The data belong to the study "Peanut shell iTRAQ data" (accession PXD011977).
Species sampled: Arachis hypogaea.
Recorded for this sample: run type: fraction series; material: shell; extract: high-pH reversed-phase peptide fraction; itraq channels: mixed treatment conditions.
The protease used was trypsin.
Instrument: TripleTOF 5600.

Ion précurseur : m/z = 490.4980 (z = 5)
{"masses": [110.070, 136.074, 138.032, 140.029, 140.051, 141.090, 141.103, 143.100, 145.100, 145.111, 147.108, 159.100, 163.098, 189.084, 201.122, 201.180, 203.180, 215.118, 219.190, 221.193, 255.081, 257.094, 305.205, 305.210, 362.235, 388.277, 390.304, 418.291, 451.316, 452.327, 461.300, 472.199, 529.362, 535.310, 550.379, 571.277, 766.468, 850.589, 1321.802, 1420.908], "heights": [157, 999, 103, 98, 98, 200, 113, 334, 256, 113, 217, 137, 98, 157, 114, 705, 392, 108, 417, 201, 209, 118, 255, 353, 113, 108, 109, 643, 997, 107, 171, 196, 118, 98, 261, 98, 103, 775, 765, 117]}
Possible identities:
* [iTRAQ8plex]-LK[iTRAQ8plex]PTSADVVYSEVK[iTRAQ8plex] 90%
Elemental formula: C90[13C]21H186N25[15N]3O32
Matched intensity: 50%
Bond coverage: 6 of 13
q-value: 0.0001
Protein: Uncharacterized protein (Ahy_B03g062802, A0A444ZVR5)
Precursor neutral mass: 2447.454 Da
Order taken from the database: P3-D7, V8-Y10, S11-E12
Fragment matches: 136.074 -> Y immonium, 451.316 -> y_1, 850.589 -> b_2, 1321.802 -> b_7, 418.291 -> b_1, 305.210 -> whole tag, 550.379 -> y_2, 472.199 -> internal PTSAD, 189.084 -> internal TS, 390.304 -> a_1, 766.468 -> y_4